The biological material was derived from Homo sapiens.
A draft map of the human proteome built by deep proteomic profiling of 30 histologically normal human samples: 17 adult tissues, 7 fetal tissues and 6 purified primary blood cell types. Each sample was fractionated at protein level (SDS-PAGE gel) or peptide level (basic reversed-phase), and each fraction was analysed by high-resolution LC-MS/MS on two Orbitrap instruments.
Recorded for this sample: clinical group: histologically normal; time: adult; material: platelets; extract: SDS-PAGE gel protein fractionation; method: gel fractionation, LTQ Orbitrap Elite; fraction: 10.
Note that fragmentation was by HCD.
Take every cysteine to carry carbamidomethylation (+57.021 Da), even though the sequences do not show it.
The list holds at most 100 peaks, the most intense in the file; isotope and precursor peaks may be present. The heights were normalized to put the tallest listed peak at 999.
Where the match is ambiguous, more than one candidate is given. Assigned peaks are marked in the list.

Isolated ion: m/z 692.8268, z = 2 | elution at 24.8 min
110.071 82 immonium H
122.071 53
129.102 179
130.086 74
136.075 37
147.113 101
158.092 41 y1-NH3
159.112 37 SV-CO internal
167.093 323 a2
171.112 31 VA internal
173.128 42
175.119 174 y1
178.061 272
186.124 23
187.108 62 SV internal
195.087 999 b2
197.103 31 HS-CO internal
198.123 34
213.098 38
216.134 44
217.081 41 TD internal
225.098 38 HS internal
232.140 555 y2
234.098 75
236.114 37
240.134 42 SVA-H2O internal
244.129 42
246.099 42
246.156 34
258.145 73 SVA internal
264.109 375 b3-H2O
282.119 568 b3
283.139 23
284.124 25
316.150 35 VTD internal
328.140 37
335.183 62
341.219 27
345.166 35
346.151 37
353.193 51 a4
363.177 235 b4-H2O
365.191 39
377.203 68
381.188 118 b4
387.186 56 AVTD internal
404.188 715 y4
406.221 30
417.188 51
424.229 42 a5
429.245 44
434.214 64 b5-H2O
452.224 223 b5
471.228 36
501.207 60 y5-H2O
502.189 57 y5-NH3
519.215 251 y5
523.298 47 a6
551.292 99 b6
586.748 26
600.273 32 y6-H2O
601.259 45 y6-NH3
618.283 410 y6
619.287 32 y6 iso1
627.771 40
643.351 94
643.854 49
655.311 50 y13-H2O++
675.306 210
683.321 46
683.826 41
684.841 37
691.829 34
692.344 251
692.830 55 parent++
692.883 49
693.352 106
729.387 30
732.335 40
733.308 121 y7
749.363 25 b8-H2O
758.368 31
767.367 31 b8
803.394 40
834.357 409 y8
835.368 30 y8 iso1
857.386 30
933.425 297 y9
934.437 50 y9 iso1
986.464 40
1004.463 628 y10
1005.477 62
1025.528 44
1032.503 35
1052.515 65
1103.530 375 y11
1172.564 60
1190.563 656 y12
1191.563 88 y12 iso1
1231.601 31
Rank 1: GHSVAVTDVN[Deamidated]GDGR
Match probability: 99%
Runners-up: none
Monoisotopic mass: 1383.6379 Da; Precursor error: +0.8 ppm; Order not shown by the fragments: G1-H2, G11-D12